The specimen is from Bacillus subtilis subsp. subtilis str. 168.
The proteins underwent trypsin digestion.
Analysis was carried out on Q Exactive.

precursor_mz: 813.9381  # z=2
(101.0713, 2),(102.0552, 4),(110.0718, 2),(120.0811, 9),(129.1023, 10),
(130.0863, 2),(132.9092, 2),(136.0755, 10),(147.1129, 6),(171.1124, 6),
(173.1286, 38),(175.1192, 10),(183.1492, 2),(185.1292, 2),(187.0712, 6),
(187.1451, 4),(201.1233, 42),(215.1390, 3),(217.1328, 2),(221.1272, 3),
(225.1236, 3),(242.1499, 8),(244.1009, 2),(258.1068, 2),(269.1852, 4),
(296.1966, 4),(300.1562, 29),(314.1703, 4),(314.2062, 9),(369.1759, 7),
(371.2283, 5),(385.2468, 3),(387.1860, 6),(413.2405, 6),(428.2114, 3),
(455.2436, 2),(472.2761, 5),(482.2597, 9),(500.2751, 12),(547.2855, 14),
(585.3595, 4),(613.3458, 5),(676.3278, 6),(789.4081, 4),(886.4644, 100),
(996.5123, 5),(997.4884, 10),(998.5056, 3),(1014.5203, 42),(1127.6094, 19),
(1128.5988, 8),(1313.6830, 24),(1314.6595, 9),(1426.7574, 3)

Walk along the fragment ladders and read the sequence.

Precursor record: m/z 813.9381 | charge 2+ | neutral mass 1625.862 Da.

Reading from the C-terminal end, the y series starts at water plus a proton (19.018):
y1 175.1192: +156.1014 = R
y ion 547.2855: +372.1663 = possibly W + W
y ion 676.3278: +129.0423 = E
y ion 789.4081: +113.0803 = L/I
y ion 886.4644: +97.0563 = P
y ion 1014.5203: +128.0559 = Q
y ion 1127.6094: +113.0891 = L/I
y ion 1313.6830: +186.0736 = tentatively W, or A + D, or E + G, order unknown
y ion 1426.7574: +113.0744 = L/I
Spacing between the final y ion and MH+: 200.11 = tentatively L/I + S, or T + V, order unknown

b ladder (N-terminus first), start = proton (1.007):
b2 201.1233: +200.1160 = tentatively L/I + S, or T + V, order unknown
b3 314.2062: +113.0829 = L/I
b4 371.2283: +57.0221 = G
b5 500.2751: +129.0468 = E

That gives [gap 200.1160]LGELQPLE[gap 372.1663]R; these steps do not settle the rest. Leu and Ile weigh the same, so both are written L.

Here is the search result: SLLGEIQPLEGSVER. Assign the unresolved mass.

200.1160 = SL (calculated 200.116)
372.1663 = GSVE (calculated 372.164)
The peptide's calculated mass is 1625.862 Da.

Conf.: 99%
Peak labels:
175.1192,y1
547.2855,y5
676.3278,y6
789.4081,y7
886.4644,y8
1014.5203,y9
1127.6094,y10
1313.6830,y12
1426.7574,y13
201.1233,b2
314.2062,b3
371.2283,b4
500.2751,b5
996.5123,y9-H2O
997.4884,y9-NH3
296.1966,b3-H2O
482.2597,b5-H2O
173.1286,a2
472.2761,a5
171.1124,int. LG
187.0712,int. GE
242.1499,int. IQ
300.1562,int. LGE
387.1860,int. LEGS
413.2405,int. LLGE
428.2114,int. GEIQ
101.0713,imm Q
102.0552,imm E